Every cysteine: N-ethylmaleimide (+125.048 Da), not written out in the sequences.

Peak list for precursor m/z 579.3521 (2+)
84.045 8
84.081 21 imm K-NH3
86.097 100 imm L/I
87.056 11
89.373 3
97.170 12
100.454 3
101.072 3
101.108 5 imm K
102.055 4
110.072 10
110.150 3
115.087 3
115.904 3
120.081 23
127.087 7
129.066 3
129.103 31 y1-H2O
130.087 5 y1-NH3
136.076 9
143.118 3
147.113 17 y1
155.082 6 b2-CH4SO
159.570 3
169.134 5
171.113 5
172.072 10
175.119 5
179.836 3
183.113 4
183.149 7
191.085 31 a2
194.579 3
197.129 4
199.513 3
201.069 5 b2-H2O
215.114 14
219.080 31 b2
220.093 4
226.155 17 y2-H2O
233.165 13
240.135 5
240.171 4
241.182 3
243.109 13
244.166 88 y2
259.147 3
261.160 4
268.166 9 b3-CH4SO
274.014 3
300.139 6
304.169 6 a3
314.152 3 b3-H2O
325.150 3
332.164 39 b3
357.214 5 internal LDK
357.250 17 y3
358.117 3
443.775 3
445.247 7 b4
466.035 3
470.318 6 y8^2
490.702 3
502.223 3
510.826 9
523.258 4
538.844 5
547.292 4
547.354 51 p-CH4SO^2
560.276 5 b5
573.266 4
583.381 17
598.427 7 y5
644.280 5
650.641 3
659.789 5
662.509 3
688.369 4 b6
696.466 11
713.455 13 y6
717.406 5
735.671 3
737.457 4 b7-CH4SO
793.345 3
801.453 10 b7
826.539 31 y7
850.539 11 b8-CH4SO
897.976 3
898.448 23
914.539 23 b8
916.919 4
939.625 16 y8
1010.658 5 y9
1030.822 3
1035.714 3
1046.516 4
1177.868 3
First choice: M[+15.9949]AILDKLLPK
Posterior probability: 0.99
Mods: oxidation on M1
Precursor error: +0.6 ppm
Backbone bonds with an ion: 9 of 9
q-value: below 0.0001
Protein's organism: Drosophila melanogaster
Measured neutral mass: 1156.690 Da

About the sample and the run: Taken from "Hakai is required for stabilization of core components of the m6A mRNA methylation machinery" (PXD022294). The sample was sourced from Drosophila melanogaster. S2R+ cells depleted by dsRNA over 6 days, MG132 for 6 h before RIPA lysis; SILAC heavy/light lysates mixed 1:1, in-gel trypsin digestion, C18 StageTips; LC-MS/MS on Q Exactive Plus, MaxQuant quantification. Conditions of this sample: strain: S2R+; material: cells; genotype: control knockdown (lacZ dsRNA). Digestion enzyme: trypsin. Peptides were fragmented with HCD and the spectra were recorded on Q Exactive Plus.